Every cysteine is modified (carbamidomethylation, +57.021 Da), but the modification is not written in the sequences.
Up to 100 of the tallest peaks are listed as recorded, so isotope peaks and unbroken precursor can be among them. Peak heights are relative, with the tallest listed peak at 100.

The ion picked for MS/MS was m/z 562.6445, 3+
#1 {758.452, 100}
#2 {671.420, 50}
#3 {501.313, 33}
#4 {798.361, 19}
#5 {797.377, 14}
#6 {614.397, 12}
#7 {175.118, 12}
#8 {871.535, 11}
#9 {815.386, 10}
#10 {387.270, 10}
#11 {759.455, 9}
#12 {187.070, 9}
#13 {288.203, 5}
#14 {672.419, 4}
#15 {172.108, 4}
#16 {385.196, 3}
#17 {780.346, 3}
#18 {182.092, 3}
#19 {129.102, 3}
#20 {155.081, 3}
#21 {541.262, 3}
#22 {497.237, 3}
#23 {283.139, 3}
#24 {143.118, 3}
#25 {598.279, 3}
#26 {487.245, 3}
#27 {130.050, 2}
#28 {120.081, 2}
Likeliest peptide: QATKEAGEISGLNVLR
Confidence: 0.99
Not ruled out: none found
Modifications: none
Formula: C71H124N22O25
Calculated monoisotopic mass: 1684.9108 Da
Matched intensity: 92%
Backbone bonds with an ion: 8 of 15
Ions assigned:
a2	172.108
y1	175.118
b2-H2O	182.092
int. GE	187.070
b3-H2O	283.139
y2	288.203
y3	387.270
y4	501.313
b5-NH3	541.262
y5	614.397
y6	671.420
y6 M+1	672.419
y7	758.452
y7 M+1	759.455
b8-H2O	797.377
b8-NH3	798.361
b8	815.386
y8	871.535

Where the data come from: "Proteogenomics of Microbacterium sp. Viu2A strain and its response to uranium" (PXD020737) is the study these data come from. Organism(s): Microbacterium sp. Conditions of this sample: strain: Viu2A. Digestion was done with trypsin. Run on Q Exactive HF.